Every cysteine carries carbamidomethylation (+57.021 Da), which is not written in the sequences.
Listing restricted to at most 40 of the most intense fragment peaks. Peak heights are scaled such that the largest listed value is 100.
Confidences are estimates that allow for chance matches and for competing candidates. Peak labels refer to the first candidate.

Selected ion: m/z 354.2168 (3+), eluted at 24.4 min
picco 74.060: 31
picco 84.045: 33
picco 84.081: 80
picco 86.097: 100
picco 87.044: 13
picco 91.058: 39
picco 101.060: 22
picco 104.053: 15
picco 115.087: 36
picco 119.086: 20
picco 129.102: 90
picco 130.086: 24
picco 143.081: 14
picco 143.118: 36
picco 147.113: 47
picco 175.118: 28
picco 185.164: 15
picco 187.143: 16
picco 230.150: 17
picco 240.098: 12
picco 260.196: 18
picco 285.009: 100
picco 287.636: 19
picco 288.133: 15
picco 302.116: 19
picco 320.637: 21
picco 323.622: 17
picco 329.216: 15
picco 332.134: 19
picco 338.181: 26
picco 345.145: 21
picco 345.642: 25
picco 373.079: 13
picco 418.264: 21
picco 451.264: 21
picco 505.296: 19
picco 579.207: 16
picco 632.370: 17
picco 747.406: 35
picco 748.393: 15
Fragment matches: 147.113 (y1+), 74.060 (y1++), 260.196 (y2+), 418.264 (y4+), 505.296 (y5+), 230.150 (b2+), 329.216 (b3+), 129.102 (y1-H2O+), 130.086 (y1-NH3+), 84.081 (immonium K-NH3), 86.097 (immonium L/I)
ID: TKVLNSGTLK (confidence 99%)
PTMs: none | Chemical formula: C46H85N13O15 | Theoretical neutral mass: 1059.6288 Da | Precursor mass error: -0.2 ppm | Explained intensity: 40% | Measured neutral mass: 1059.629 Da | Order not shown by the fragments: T1-K2, L4-N5, G7-T8

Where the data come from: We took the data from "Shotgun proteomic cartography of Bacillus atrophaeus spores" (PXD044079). Organism(s): Bacillus atrophaeus ATCC 9372. Recorded for this sample: strain: ATCC 9372; material: spores; extract: SDS-PAGE single band, trypsin digest. Proteins were proteolysed with trypsin. Which instrument? Q Exactive HF.